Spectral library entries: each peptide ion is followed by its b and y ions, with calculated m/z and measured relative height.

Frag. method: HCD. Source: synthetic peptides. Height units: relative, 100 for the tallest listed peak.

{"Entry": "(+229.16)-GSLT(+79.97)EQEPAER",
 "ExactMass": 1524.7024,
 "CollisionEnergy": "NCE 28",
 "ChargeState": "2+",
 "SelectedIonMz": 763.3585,
 "mz_array": [175.119, 374.224, 472.251, 487.308, 601.294, 668.322, 729.353, 858.395, 925.423, 1054.466, 1351.598],
 "intensity_array": [41, 12, 100, 16, 18, 10, 18, 60, 13, 42, 15],
 "ann": ["y1", "b2", "y4", "b3", "y5", "b4", "y6", "y7", "b6", "b7", "b10"]}

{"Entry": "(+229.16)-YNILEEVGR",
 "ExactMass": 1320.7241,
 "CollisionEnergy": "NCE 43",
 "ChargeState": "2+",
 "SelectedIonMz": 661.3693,
 "mz_array": [175.119, 232.140, 331.209, 393.234, 460.251, 507.276, 589.294, 620.361, 702.378, 733.445, 815.462, 862.487, 929.505, 991.530],
 "intensity_array": [80, 20, 63, 33, 41, 100, 13, 94, 22, 51, 10, 44, 25, 38],
 "ann": ["y1", "y2", "y3", "b1", "y4", "b2", "y5", "b3", "y6", "b4", "y7", "b5", "y8", "b6"]}

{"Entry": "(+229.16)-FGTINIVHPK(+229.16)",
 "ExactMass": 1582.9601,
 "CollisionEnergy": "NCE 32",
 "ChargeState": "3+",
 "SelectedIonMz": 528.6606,
 "mz_array": [237.168, 305.697, 355.232, 376.276, 473.328, 535.308, 556.327, 610.387, 648.392, 709.456, 762.435, 875.519, 974.587],
 "intensity_array": [3, 20, 2, 11, 100, 8, 11, 18, 8, 4, 35, 23, 26],
 "ann": ["y2 2+", "y3 2+", "y4 2+", "y1", "y2", "b3", "b8 2+", "y3", "b4", "y4", "b5", "b6", "b7"]}

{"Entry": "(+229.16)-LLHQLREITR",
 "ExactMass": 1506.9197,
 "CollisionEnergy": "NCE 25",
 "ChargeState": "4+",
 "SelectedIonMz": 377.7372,
 "mz_array": [175.119, 276.167, 297.202, 330.885, 337.701, 343.254, 351.537, 361.232, 373.899, 389.251, 394.243, 417.774, 456.338, 458.272, 518.293, 526.802, 583.344, 593.397],
 "intensity_array": [5, 7, 11, 2, 3, 29, 23, 8, 3, 4, 30, 2, 55, 100, 6, 27, 4, 7],
 "ann": ["y1", "y2", "b3 2+", "b6 3+", "y5 2+", "b1", "y8 3+", "b4 2+", "b7 3+", "y3", "y6 2+", "b5 2+", "b2", "y7 2+", "y4", "y8 2+", "y9 2+", "b3"]}

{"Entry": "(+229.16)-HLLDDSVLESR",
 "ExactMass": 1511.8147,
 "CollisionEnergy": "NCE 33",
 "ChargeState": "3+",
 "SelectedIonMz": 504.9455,
 "mz_array": [175.119, 184.118, 240.660, 252.642, 262.151, 297.202, 302.177, 354.716, 367.229, 391.194, 412.229, 455.745, 480.313, 504.278, 505.279, 593.397, 603.346, 690.378, 708.424, 805.405, 823.451, 910.483, 920.432, 1009.552, 1033.516],
 "intensity_array": [11, 6, 17, 5, 59, 11, 1, 47, 100, 41, 55, 30, 82, 96, 24, 11, 20, 20, 8, 13, 9, 11, 23, 2, 2],
 "ann": ["y1", "b1 2+", "b2 2+", "y4 2+", "y2", "b3 2+", "y5 2+", "b4 2+", "b1", "y3", "b5 2+", "b6 2+", "b2", "y4", "b7 2+", "b3", "y5", "y6", "b4", "y7", "b5", "b6", "y8", "b7", "y9"]}

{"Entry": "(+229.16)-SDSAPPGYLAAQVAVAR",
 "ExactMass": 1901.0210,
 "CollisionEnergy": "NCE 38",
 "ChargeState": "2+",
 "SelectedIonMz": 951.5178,
 "mz_array": [175.119, 246.156, 317.202, 416.262, 432.229, 515.330, 519.261, 590.298, 643.389, 656.872, 714.426, 785.463, 841.425, 898.547, 1004.489, 1061.610, 1117.573, 1118.632, 1188.610, 1215.684, 1312.737, 1383.774, 1470.806, 1585.833, 1727.917],
 "intensity_array": [37, 7, 23, 8, 100, 7, 65, 51, 9, 5, 8, 15, 15, 10, 19, 5, 5, 11, 3, 27, 40, 8, 16, 2, 2],
 "ann": ["y1", "y2", "b1", "y4", "b2", "y5", "b3", "b4", "y6", "y13 2+", "y7", "y8", "b7", "y9", "b8", "y10", "b9", "y11", "b10", "y12", "y13", "y14", "y15", "y16", "b16"]}

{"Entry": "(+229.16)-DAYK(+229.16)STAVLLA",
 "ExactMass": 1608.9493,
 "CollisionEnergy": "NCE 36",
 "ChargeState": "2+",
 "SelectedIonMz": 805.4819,
 "mz_array": [203.139, 316.223, 345.197, 416.234, 512.297, 562.821, 579.298, 598.340, 647.874, 704.416, 760.958, 936.555, 1124.635, 1195.672, 1294.741, 1407.825],
 "intensity_array": [5, 1, 8, 4, 5, 26, 3, 81, 100, 56, 12, 1, 2, 3, 3, 1],
 "ann": ["y2", "y3", "b1", "b2", "b5 2+", "b6 2+", "b3", "b7 2+", "b8 2+", "b9 2+", "b10 2+", "b4", "b6", "b7", "b8", "b9"]}

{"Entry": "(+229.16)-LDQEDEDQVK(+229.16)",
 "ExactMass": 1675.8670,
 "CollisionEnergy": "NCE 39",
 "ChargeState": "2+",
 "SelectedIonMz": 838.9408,
 "mz_array": [343.254, 376.276, 458.281, 475.344, 603.403, 715.382, 718.430, 830.409, 847.472, 959.452, 962.499, 1074.479, 1091.542, 1202.537, 1219.600, 1301.606, 1334.627],
 "intensity_array": [31, 78, 100, 22, 51, 17, 16, 60, 23, 13, 13, 53, 12, 30, 12, 11, 9],
 "ann": ["b1", "y1", "b2", "y2", "y3", "b4", "y4", "b5", "y5", "b6", "y6", "b7", "y7", "b8", "y8", "b9", "y9"]}

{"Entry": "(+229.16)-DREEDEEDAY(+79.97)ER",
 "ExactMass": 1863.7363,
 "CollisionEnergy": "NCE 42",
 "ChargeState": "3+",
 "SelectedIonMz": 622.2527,
 "mz_array": [175.119, 251.153, 304.162, 309.618, 315.674, 345.197, 380.195, 437.709, 501.298, 502.230, 547.191, 566.751, 618.228, 624.265, 659.783, 733.255, 759.383, 760.780, 781.298, 845.820, 862.298, 874.410, 991.340, 1106.367, 1247.522, 1318.560],
 "intensity_array": [95, 24, 17, 2, 11, 23, 29, 100, 2, 17, 17, 17, 60, 84, 17, 23, 2, 3, 3, 4, 7, 3, 6, 3, 2, 1],
 "ann": ["y1", "b2 2+", "y2", "y4 2+", "b3 2+", "b1", "b4 2+", "b5 2+", "b2", "b6 2+", "y3", "b7 2+", "y4", "b8 2+", "b9 2+", "y5", "b4", "y11 2+", "b10 2+", "b11 2+", "y6", "b5", "y7", "y8", "b8", "b9"]}

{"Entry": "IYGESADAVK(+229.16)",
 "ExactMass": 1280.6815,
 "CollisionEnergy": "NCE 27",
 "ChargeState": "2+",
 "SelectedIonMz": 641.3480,
 "mz_array": [277.155, 334.176, 376.276, 463.219, 475.344, 503.274, 546.381, 584.806, 621.288, 661.408, 732.445, 736.315, 807.352, 819.477, 906.420, 948.520, 1005.541],
 "intensity_array": [42, 20, 100, 24, 54, 11, 44, 32, 9, 78, 42, 7, 9, 65, 8, 12, 58],
 "ann": ["b2", "b3", "y1", "b4", "y2", "y8 2+", "y3", "y9 2+", "b6", "y4", "y5", "b7", "b8", "y6", "b9", "y7", "y8"]}

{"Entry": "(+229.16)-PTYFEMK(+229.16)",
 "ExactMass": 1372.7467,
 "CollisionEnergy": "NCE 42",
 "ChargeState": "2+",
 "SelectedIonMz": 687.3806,
 "mz_array": [327.223, 376.276, 428.271, 507.316, 591.334, 636.359, 738.402, 783.427, 867.445, 946.491, 998.485, 1047.538],
 "intensity_array": [8, 100, 86, 91, 69, 50, 46, 45, 54, 16, 9, 10],
 "ann": ["b1", "y1", "b2", "y2", "b3", "y3", "b4", "y4", "b5", "y5", "b6", "y6"]}

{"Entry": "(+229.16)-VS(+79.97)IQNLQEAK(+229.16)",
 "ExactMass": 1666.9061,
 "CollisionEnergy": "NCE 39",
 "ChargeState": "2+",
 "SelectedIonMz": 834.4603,
 "mz_array": [329.239, 376.276, 447.313, 496.237, 576.355, 704.414, 817.498, 851.423, 931.541, 1059.600, 1172.684],
 "intensity_array": [90, 95, 100, 8, 49, 54, 28, 8, 33, 21, 12],
 "ann": ["b1", "y1", "y2", "b2", "y3", "y4", "y5", "b5", "y6", "y7", "y8"]}

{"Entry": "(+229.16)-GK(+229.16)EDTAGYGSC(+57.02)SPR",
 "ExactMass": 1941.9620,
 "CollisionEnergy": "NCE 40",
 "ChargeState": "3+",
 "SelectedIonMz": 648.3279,
 "mz_array": [175.119, 272.172, 287.192, 359.204, 387.250, 444.763, 495.287, 519.234, 530.806, 559.316, 606.266, 640.848, 663.288, 669.359, 712.875, 826.351, 836.406, 883.373, 884.932, 888.519, 954.410, 1055.458, 1170.484, 1299.527],
 "intensity_array": [36, 17, 6, 9, 12, 100, 12, 8, 16, 45, 5, 16, 18, 26, 11, 12, 5, 22, 13, 4, 18, 52, 11, 5],
 "ann": ["y1", "y2", "b1", "y3", "b3 2+", "b4 2+", "b5 2+", "y4", "b6 2+", "b7 2+", "y5", "b8 2+", "y6", "b9 2+", "b10 2+", "y7", "b12 2+", "y8", "b13 2+", "b4", "y9", "y10", "y11", "y12"]}

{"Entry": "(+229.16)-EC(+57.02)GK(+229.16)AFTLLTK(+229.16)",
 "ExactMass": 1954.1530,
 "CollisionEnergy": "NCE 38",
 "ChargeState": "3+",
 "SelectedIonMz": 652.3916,
 "mz_array": [359.213, 376.276, 467.265, 477.323, 502.784, 519.243, 576.318, 590.407, 626.842, 683.384, 690.455, 703.492, 718.966, 739.926, 790.450, 798.981, 804.539, 951.608, 1004.560, 1022.645, 1252.676, 1365.760],
 "intensity_array": [39, 64, 29, 82, 50, 13, 75, 74, 100, 96, 6, 39, 15, 53, 27, 50, 46, 28, 4, 15, 5, 5],
 "ann": ["b1", "y1", "b4 2+", "y2", "b5 2+", "b2", "b6 2+", "y3", "b7 2+", "b8 2+", "y8 2+", "y4", "y9 2+", "b9 2+", "b10 2+", "y10 2+", "y5", "y6", "b5", "y7", "b7", "b8"]}